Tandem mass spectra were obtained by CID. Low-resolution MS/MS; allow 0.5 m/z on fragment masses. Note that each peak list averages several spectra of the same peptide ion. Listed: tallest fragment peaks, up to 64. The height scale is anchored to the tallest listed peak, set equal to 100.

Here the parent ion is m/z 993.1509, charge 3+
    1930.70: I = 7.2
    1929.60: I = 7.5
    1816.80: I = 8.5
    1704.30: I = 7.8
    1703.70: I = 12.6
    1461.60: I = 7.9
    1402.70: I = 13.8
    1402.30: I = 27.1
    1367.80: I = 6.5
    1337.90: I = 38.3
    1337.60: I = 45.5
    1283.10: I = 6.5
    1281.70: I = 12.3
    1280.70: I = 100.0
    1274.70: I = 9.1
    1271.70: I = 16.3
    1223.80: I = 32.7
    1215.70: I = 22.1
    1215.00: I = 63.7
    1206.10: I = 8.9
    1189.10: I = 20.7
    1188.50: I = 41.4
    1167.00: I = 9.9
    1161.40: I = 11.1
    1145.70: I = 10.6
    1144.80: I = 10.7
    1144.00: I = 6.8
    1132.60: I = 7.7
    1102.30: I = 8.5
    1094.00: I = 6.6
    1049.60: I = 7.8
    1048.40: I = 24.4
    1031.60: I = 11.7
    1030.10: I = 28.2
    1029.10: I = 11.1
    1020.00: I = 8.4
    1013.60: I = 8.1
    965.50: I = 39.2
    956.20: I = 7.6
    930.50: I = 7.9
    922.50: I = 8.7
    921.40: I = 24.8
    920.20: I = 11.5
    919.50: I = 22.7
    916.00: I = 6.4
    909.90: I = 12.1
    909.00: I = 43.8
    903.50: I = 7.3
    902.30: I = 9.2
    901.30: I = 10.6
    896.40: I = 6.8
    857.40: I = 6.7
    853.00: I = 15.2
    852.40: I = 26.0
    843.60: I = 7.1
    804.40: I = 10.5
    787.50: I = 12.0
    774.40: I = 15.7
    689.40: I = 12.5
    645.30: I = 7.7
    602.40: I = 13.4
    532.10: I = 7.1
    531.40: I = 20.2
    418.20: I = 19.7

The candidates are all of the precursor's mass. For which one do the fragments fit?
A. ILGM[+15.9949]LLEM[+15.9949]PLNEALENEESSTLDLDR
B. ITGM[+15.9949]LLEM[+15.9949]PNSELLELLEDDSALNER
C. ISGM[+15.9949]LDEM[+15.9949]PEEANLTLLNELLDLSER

B
Counting the matched b and y ions gives 3 for A, 22 for B and 2 for C.

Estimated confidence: confident, 99%
Interpreted peaks: 418.20 -> y3, 531.40 -> y4, 532.10 -> b5, 602.40 -> y5, 645.30 -> b6, 689.40 -> y6, 774.40 -> b7, 804.40 -> y7, 843.60 -> b15-H2O++, 852.40 -> b15++, 901.30 -> y8-H2O, 909.00 -> b16++, 919.50 -> y8, 921.40 -> b8, 922.50 -> b8 isotope, 965.50 -> b17++, 1020.00 -> y18-H2O++, 1029.10 -> y18++, 1030.10 -> b18++, 1048.40 -> y9, 1049.60 -> y9 isotope, 1102.30 -> y19++, 1132.60 -> b10, 1161.40 -> y10, 1167.00 -> y20++, 1188.50 -> b21++, 1223.80 -> y21++, 1274.70 -> y11, 1337.60 -> b24++, 1402.30 -> b25++, 1461.60 -> b13, 1703.70 -> b15, 1816.80 -> b16